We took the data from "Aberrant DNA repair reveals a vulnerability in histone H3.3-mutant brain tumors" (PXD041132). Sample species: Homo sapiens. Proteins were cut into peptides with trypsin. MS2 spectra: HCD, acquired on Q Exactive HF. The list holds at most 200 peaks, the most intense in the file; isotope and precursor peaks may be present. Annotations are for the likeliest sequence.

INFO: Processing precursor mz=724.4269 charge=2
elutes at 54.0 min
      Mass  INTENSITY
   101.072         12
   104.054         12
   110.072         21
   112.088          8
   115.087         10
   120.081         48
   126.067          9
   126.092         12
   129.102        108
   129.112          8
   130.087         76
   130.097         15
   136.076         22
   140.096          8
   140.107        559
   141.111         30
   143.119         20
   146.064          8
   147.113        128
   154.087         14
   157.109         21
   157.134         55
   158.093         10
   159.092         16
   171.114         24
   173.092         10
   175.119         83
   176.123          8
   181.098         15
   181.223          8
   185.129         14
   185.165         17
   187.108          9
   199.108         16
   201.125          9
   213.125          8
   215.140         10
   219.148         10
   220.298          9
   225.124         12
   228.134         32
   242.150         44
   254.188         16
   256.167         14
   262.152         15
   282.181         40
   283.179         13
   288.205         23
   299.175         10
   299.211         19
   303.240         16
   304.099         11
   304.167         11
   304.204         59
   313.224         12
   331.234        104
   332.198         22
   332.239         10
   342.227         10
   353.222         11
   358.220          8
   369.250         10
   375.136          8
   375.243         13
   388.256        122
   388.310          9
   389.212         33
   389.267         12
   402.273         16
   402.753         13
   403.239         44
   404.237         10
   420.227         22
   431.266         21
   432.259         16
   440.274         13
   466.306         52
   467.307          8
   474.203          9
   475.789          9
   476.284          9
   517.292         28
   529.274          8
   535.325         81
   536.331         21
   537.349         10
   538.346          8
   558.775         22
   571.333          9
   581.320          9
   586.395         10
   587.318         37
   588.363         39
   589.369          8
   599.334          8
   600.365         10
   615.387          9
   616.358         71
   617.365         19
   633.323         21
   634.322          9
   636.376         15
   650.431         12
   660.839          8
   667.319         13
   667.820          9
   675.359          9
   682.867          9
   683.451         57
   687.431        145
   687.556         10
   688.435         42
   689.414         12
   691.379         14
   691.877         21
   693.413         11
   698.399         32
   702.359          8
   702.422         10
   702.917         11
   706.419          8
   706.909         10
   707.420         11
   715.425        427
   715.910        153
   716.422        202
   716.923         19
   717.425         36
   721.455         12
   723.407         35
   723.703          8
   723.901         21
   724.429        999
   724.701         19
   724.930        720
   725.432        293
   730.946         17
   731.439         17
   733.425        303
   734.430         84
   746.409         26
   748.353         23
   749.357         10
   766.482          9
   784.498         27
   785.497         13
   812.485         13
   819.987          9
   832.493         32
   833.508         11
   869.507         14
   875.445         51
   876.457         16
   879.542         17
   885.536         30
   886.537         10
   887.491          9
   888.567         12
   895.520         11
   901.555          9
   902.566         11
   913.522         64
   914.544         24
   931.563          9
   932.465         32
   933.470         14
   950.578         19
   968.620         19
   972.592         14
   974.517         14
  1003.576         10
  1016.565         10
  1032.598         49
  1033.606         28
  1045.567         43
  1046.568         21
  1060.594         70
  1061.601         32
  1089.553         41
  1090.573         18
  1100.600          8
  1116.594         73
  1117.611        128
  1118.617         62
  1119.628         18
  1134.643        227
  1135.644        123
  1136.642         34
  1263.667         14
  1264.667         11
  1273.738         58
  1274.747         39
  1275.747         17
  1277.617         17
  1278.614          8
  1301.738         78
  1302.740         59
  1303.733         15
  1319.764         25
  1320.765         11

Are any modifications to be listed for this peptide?
Yes, modified as follows: propionylation on K11.

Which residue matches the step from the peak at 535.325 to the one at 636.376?
The two peaks differ by 101.051; this matches threonine (T), residue mass 101.048.

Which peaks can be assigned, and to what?
112.088 = immonium R-17; 120.081 = immonium F; 129.102 = y1-18; 129.112 = a1; 130.087 = y1-17; 147.113 = y1; 171.114 = internal PT-28; 181.098 = internal PT-18; 199.108 = internal PT; 242.150 = internal GK(prop); 313.224 = y2-18; 331.234 = y2; 332.239 = y2 13C; 358.220 = b6^2+; 388.256 = y3; 517.292 = b4; 535.325 = y4; 536.331 = y4 13C; 587.318 = internal PTFGK(prop); 588.363 = a5; 589.369 = a5 13C; 599.334 = b5-17; 616.358 = b5; 617.365 = b5 13C; 636.376 = y5; 687.431 = a6; 688.435 = a6 13C; 698.399 = b6-17; 715.425 = b6; 715.910 = p-17^2+; 716.422 = b6 13C; 717.425 = b6 13C2; 724.429 = p^2+; 724.930 = p^2+ 13C; 725.432 = p^2+ 13C2; 733.425 = y6; 734.430 = y6 13C; 812.485 = b7; 832.493 = y7; 885.536 = a8; 886.537 = a8 13C; 895.520 = b8-18; 913.522 = b8; 914.544 = y8-17; 931.563 = y8; 1032.598 = a9; 1033.606 = a9 13C; 1060.594 = b9; 1061.601 = b9 13C; 1100.600 = b10-17; 1117.611 = b10; 1118.617 = b10 13C; 1119.628 = b10 13C2; 1273.738 = y11-18; 1274.747 = y11-18 13C; 1275.747 = y11-18 13C2; 1301.738 = b11; 1302.740 = b11 13C; 1303.733 = b11 13C2

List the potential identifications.
RFVNVVPTFGK(prop)K (prob. 90%)

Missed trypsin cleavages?
1 missed, following R1.

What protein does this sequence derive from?
Ubiquitin-like FUBI-ribosomal protein eS30 fusion protein (FAU, P62861), residues 115 to 126.